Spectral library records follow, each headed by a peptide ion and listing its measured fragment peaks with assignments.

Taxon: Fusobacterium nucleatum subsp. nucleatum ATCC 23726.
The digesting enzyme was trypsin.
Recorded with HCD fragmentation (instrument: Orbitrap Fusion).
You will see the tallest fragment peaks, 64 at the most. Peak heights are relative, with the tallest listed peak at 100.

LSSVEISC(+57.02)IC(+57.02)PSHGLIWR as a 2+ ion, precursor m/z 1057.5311
159.11 10 / 173.43 11 /
175.12 14 <y1> / 183.11 8 <b2-H2O> /
187.11 11 / 201.12 13 <b2> /
215.14 7 / 225.12 5 /
229.12 14 / 243.13 8 /
248.07 7 <int SC(+57.02)> / 252.13 13 /
256.13 12 / 270.14 48 <b3-H2O> /
274.13 6 / 288.15 9 <b3> /
298.14 6 <int SVE-H2O> / 312.15 8 /
316.15 14 <int SVE> / 341.22 8 /
342.20 9 <int VEI> / 359.23 10 <a4> /
361.19 16 <y2> / 369.21 15 <b4-H2O> /
385.17 9 / 387.22 6 <b4> /
399.19 8 / 403.18 28 <int SSVE> /
411.22 5 / 429.23 6 <int SVEI> /
470.26 6 / 471.25 5 /
474.28 14 <y3> / 480.25 9 /
488.27 9 <a5> / 498.26 22 <b5-H2O> /
499.25 5 / 516.27 26 <b5> /
584.33 6 / 585.29 6 /
603.30 5 / 611.35 6 <b6-H2O> /
629.34 7 <b6> / 644.39 30 <y5> /
743.36 7 <y12^2+> / 765.38 6 /
781.45 16 <y6> / 868.48 8 <y7> /
945.45 10 / 948.52 6 <y8-NH3> /
965.54 100 <y8> / 1108.54 9 <y9-NH3> /
1109.53 5 / 1125.57 87 <y9> /
1238.65 37 <y10> / 1398.69 39 <y11> /
1468.71 7 / 1469.70 7 /
1485.72 86 <y12> / 1486.72 87 <y12 M+1> /
1598.80 28 <y13> / 1710.83 5 <y14-NH3> /
1727.84 20 <y14> / 1728.87 19
Match confidence: almost certain, 99%

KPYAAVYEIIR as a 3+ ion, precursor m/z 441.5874
119.05 4 / 129.10 7 /
136.08 100 <imm(Y)> / 147.04 2 /
156.11 4 / 158.09 5 <y1-NH3> /
173.44 8 / 175.12 36 <y1> /
185.13 2 / 197.13 3 /
199.18 9 <int II-CO> / 215.14 4 <int EI-CO> /
226.15 9 <b2> / 227.17 4 <int II> /
233.13 6 <int PY-CO> / 235.11 2 <int YA> /
243.13 4 <int EI> / 255.15 2 /
261.12 9 <int PY> / 265.12 12 <int YE-CO> /
271.18 16 <y2-NH3> / 272.18 3 /
288.20 21 <y2> / 293.11 14 <int YE> /
297.19 8 / 306.15 5 <int YAA> /
325.23 2 / 332.16 22 <int PYA> /
371.21 7 <b3-H2O> / 372.20 2 /
375.21 3 / 384.26 4 <y3-NH3> /
389.22 8 <b3> / 401.29 53 <y3> /
403.20 25 <int PYAA> / 406.20 4 <int YEI> /
436.70 4 / 460.26 13 <b4> /
472.29 5 / 474.27 4 /
486.26 2 / 488.29 3 /
494.22 4 / 502.26 7 <int PYAAV> /
503.29 6 / 512.32 14 <y4-H2O> /
513.31 8 <y4-NH3> / 514.29 4 /
530.33 69 <y4> / 531.30 65 /
533.30 4 / 541.76 3 /
571.36 3 / 585.34 2 /
602.37 9 <a6> / 612.35 2 <b6-H2O> /
630.36 39 <b6> / 672.40 9 /
675.38 3 <y5-H2O> / 676.37 2 <y5-NH3> /
693.39 47 <y5> / 743.44 3 /
792.46 2 <y6> / 793.42 7 <b7>
Match confidence: almost certain, 99%

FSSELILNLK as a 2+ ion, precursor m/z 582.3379
120.08 89 <imm(F)> / 121.08 6 <imm(F) M+1> /
127.09 10 / 129.10 31 <y1-H2O> /
130.09 13 <y1-NH3> / 136.08 66 /
147.11 31 <y1> / 148.22 6 /
155.08 14 / 159.09 18 /
162.09 10 / 173.13 8 /
173.45 100 / 175.12 16 /
185.17 10 / 199.18 14 /
207.12 35 <a2> / 213.09 16 /
213.16 15 / 217.09 10 /
228.14 13 / 233.13 13 /
235.11 12 <b2> / 260.20 16 <y2> /
299.14 17 / 326.03 8 /
326.17 21 / 330.17 16 /
374.24 19 <y3> / 487.33 22 <y4> /
561.07 11 / 585.37 26 /
600.42 22 <y5> / 632.32 10 /
713.50 12 <y6> / 722.38 11 /
736.41 10 / 754.38 12 /
835.43 13 / 929.59 19 <y8> /
930.57 14 / 1016.61 11 <y9>
Match confidence: almost certain, 99%

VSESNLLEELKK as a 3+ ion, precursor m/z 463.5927
126.05 12 / 129.10 88 <y1-H2O> /
130.09 16 <y1-NH3> / 136.08 14 /
147.11 36 <y1> / 154.05 16 /
159.11 34 <a2> / 171.08 23 /
173.45 24 / 187.11 20 <b2> /
189.09 75 / 197.13 14 /
199.07 16 / 200.14 8 /
202.08 35 / 215.14 24 /
217.08 78 / 242.19 27 /
243.14 22 / 257.20 12 <y2-H2O> /
259.09 17 / 275.21 42 <y2> /
286.11 9 / 295.11 9 /
298.14 9 <b3-H2O> / 304.12 14 <int SES> /
313.12 25 <int ESN-H2O> / 315.17 20 <int SNL> /
331.13 9 <int ESN> / 360.03 10 /
372.18 44 <int LEE> / 373.17 8 /
383.23 8 / 388.29 30 <y3> /
398.20 8 / 400.15 17 /
418.16 12 <int SESN> / 426.20 11 /
444.21 8 <int ESNL> / 485.26 21 <int LLEE> /
486.24 14 / 499.32 8 <y4-H2O> /
503.25 10 / 513.24 12 /
514.23 11 / 517.34 30 <y4> /
518.33 10 / 531.24 18 /
537.30 17 / 585.29 7 /
599.31 8 / 600.32 7 /
628.37 26 <y5-H2O> / 630.32 12 <b6> /
645.35 9 <y11^2+> / 646.38 94 <y5> /
648.37 10 / 684.34 14 /
686.34 9 / 759.46 100 <y6> /
872.55 37 <y7> / 986.59 22 <y8> /
1056.60 10 <y9-NH3> / 1073.62 47 <y9>
Match confidence: highly likely, 95%
Alternatives: VSENSLLEELKK (less likely, 5%)